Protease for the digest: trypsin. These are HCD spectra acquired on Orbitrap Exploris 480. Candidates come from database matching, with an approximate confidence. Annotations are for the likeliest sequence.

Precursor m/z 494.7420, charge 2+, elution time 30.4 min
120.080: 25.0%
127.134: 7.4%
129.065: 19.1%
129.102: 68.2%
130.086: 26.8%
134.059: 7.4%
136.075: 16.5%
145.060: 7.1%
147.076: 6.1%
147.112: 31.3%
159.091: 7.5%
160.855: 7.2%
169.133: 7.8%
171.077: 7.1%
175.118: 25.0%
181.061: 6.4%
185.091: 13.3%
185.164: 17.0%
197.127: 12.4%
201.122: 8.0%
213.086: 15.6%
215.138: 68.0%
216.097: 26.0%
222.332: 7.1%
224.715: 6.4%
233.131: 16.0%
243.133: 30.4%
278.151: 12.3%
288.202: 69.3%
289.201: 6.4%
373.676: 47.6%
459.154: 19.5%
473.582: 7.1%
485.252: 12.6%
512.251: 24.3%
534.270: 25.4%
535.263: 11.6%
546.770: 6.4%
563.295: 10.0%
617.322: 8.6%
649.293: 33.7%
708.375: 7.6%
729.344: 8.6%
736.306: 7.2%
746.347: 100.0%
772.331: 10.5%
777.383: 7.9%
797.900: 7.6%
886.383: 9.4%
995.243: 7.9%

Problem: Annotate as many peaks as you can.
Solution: y1 at 175.118, int PD-28 at 185.091, int PD at 213.086, a2 at 215.138, b2 at 243.133, y2 at 288.202, y6^2 at 373.676, int PDMD at 459.154, y4 at 534.270, y5 at 649.293, y6 at 746.347

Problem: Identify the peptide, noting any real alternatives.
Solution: LEPDMDLR - 0.98

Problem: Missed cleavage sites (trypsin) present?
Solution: Missed cleavages: none.